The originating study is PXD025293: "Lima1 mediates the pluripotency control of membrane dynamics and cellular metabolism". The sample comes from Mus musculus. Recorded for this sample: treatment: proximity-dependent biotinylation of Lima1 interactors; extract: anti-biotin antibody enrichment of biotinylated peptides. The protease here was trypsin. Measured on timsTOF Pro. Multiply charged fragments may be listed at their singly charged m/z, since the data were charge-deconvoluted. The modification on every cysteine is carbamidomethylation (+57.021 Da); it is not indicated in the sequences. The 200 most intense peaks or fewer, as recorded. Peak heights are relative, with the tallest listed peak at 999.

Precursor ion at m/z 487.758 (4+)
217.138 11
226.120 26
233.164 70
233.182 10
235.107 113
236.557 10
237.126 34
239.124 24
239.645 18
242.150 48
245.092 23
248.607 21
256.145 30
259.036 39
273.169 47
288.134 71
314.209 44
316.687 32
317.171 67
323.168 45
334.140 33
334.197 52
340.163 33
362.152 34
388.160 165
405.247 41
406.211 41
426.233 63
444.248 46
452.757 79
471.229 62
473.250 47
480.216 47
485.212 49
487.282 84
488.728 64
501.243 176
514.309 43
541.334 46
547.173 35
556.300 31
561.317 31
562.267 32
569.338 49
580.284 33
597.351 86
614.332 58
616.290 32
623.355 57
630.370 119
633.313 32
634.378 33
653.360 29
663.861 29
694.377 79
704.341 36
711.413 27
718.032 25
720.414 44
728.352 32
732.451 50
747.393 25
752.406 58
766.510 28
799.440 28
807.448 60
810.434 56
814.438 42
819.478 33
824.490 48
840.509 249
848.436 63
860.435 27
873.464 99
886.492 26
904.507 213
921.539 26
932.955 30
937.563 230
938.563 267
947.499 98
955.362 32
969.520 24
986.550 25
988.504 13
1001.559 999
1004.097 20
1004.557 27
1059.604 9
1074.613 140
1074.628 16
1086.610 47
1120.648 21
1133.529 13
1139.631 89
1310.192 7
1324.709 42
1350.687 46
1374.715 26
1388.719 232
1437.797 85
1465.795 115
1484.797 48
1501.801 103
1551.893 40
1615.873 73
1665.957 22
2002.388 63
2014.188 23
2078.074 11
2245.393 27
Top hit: ADFILSYHPPIFRPM[Oxidation]K
Assignment confidence: 90%
Mods: oxidation on M15; Molecular formula: C93H138N22O22S; Intensity explained: 46%; Precursor neutral mass: 1947.003 Da; Residues whose order the peaks leave open: A1-F3, S6-H8, F12-K16
Matched peaks: 314.209 int(ILS), 334.140 b3, 388.160 int(SYH), 444.248 y7-NH3²⁺, 452.757 y7²⁺, 485.212 int(SYHP), 501.243 int(LSYH), 630.370 y5-CH4SO, 694.377 y5, 807.448 y6, 840.509 y7-CH4SO, 904.507 y7, 937.563 y8-CH4SO, 938.563 y8-CH4SO isotope, 1001.559 y8, 1074.628 y9-CH4SO, 1324.709 y11-CH4SO, 1388.719 y11, 1437.797 y12-CH4SO, 1501.801 y12